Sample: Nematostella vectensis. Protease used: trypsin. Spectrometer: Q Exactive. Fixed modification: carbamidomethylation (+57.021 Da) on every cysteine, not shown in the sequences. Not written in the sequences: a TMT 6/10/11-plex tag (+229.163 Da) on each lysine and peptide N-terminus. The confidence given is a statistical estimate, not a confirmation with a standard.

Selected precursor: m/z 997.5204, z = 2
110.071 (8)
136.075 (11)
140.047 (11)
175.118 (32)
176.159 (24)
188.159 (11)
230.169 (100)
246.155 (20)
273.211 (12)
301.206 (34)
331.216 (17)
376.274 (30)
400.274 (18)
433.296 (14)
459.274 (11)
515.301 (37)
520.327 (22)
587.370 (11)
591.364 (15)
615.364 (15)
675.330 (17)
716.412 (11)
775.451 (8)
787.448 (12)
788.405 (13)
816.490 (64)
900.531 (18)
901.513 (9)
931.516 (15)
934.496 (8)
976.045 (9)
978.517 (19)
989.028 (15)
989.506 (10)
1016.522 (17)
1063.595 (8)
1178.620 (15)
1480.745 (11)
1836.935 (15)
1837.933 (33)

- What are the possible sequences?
  AVDCLLDSNWASGK (0.99)

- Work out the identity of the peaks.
  376.274	y1 +K
433.296	y2 +G
520.327	y3 +S
591.364	y4 +A
978.517	y7 +SNW
301.206	b1 +A
400.274	b2 +V
515.301	b3 +D
675.330	b4 +C
1016.522	b7 +LLD
273.211	a1
230.169	whole tag

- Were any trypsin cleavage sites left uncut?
  Missed sites: 0.

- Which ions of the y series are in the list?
  y1, y2, y3, y4 and y7.

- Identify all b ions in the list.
  b1, b2, b3, b4 and b7.

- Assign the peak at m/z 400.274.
  m/z 400.274 = b2; the first 2 residues (AV), charge 1+.